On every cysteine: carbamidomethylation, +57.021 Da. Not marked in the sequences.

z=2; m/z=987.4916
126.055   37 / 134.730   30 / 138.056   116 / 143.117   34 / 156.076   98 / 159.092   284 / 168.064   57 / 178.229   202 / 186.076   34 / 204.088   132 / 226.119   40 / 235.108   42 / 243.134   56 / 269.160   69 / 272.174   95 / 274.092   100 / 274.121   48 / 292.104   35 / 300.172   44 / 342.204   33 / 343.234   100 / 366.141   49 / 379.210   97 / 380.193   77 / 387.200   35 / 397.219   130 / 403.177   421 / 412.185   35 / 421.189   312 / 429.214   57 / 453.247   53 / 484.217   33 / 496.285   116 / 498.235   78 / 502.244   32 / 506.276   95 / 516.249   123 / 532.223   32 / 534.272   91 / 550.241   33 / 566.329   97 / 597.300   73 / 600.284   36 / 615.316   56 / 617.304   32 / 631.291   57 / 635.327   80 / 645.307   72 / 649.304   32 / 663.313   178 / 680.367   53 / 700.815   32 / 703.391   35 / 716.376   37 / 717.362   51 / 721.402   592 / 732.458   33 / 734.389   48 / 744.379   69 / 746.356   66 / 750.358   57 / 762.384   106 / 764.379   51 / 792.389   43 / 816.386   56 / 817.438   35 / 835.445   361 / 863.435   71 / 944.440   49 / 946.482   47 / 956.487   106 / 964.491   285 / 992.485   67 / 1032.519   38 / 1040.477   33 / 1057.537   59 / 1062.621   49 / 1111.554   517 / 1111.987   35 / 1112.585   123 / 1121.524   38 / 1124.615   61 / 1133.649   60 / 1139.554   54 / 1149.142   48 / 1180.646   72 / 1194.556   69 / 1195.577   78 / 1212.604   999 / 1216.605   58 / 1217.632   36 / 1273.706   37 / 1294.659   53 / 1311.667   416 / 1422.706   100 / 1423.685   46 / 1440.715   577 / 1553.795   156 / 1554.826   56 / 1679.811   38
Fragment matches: y1 (156.08), W immonium (159.09), int(PQ) (226.12), b2 (235.11), int(IE) (243.13), y2 (269.16), int(WI-CO) (272.17), int(SW) (274.12), int(WI) (300.17), int(IEV) (342.20), y3-H2O (379.21), y3-NH3 (380.19), int(SWI) (387.20), y3 (397.22), b3-H2O (403.18), b3 (421.19), int(WIE) (429.21), int(PQVQ) (453.25), y4 (496.29), a4 (506.28), int(SWIE) (516.25), b4 (534.27), int(PQVQI) (566.33), b5-H2O (645.31), b5 (663.31), y6 (721.40), a6 (734.39), b6-H2O (744.38), b6 (762.38), y7 (835.45), b7 (863.44), y8-H2O (946.48), y8 (964.49), b8-H2O (992.49), y9 (1111.55), b9-H2O (1121.52), b9 (1139.55), y10-NH3 (1195.58), y10 (1212.60), y11-NH3 (1294.66), y11 (1311.67), y12-H2O (1422.71), y12-NH3 (1423.69), y12 (1440.72), y13 (1553.80)
Hits:
1) FSWIEVTFENPQVQIH, probability 0.99
Modified residues: none; Error: +0.2 ppm; Matched intensity: 71%; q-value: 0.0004; Protein's organism: Bos taurus; Cleavage: one end was not made by the enzyme

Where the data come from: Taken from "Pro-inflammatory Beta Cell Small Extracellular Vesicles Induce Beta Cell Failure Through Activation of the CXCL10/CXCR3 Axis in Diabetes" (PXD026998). The analysed material came from Mus musculus. Conditions of this sample: strain: MIN6; material: small extracellular vesicles from beta cells; treatment: pro-inflammatory cytokines. Protease for the digest: trypsin. MS2 spectra: HCD, acquired on Orbitrap Fusion Lumos.